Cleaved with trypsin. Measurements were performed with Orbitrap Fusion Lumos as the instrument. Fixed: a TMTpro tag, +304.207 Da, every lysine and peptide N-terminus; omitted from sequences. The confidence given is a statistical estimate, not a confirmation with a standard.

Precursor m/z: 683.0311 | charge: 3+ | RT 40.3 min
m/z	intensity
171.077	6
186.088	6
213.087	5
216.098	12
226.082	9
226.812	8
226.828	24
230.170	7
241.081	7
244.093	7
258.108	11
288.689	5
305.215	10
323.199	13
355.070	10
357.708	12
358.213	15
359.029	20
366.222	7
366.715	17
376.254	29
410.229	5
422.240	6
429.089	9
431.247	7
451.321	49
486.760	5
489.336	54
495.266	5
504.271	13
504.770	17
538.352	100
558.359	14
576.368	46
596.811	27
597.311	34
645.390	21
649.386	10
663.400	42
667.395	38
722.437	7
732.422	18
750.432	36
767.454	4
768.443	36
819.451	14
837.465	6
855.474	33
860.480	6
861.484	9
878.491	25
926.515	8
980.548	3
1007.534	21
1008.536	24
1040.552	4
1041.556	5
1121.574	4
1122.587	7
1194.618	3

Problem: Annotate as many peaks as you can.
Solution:
internal NA	186.088
internal SQ	216.098
internal EN-H2O	226.082
internal EN	244.093
internal QE	258.108
tag ion	305.215
b1	376.254
y1	451.321
b2	489.336
y2	538.352
b3-H2O	558.359
b3	576.368
b4-H2O	645.390
y3-H2O	649.386
b4	663.400
y3	667.395
a5	722.437
b5-H2O	732.422
b5	750.432
y4	768.443
y5-H2O	837.465
y5	855.474
b6-H2O	860.480
b6	878.491
y6	926.515
b7	1007.534
b7+i	1008.536
y7	1040.552
y7+i	1041.556
b8	1121.574

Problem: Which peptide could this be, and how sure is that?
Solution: AISSSQENASTESK
Estimated confidence: high, 99%
Other candidates: none in contention

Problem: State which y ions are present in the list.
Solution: y1, y2, y3, y4, y5, y6 and y7.